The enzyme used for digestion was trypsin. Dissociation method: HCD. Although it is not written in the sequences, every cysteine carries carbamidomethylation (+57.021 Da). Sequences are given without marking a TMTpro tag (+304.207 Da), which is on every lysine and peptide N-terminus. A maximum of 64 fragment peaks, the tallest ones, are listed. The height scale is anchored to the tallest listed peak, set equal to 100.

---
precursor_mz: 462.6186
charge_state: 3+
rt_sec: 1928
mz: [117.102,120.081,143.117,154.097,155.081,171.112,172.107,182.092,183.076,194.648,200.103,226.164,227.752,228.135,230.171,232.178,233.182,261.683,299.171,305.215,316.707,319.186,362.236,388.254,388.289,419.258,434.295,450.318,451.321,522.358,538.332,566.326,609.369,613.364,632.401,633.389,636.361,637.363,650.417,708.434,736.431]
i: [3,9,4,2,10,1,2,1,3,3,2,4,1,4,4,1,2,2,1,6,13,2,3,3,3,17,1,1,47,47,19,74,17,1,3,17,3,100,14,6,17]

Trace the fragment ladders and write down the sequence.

The neutral mass is 1384.834 Da for the 3+ precursor at m/z 462.6186.

From a start of water plus a proton (19.018), the y ions read from the C-terminal end:
y1 451.321: +432.303 = K(+304.21)
y2 522.358: +71.037 = A
y3 650.417: +128.059 = Q
Step from the last y ion to MH+: 735.42 = a gap (residues unknown)

b-ion series, N-terminus onward, starting at 1.007 (a proton):
b1 362.236: +361.229 = G with the terminal +304.21
b2 419.258: +57.022 = G
b3 566.326: +147.068 = F
b4 637.363: +71.037 = A
b5 736.431: +99.068 = V
MH+ - H2O - last b ion: 631.40 = a gap (residues unknown)

The spectrum is assigned to GGFAVQAK, calculated mass 1384.832 Da.

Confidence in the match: 0.99
Explained peaks: {"F immonium": 120.08, "int. AV-CO": 143.12, "int. AV": 171.11, "int. QA-CO": 172.11, "int. QA": 200.10, "y(1)^2": 226.16, "int. VQ": 228.14, "y(2)^2": 261.68, "int. AVQ": 299.17, "tag ion": 305.22, "b(1)": 362.24, "b(2)": 419.26, "y(1)-NH3": 434.30, "y(1)": 451.32, "y(2)": 522.36, "a(3)": 538.33, "b(3)": 566.33, "a(4)": 609.37, "y(3)-H2O": 632.40, "y(3)-NH3": 633.39, "b(4)": 637.36, "y(3)": 650.42, "a(5)": 708.43, "b(5)": 736.43}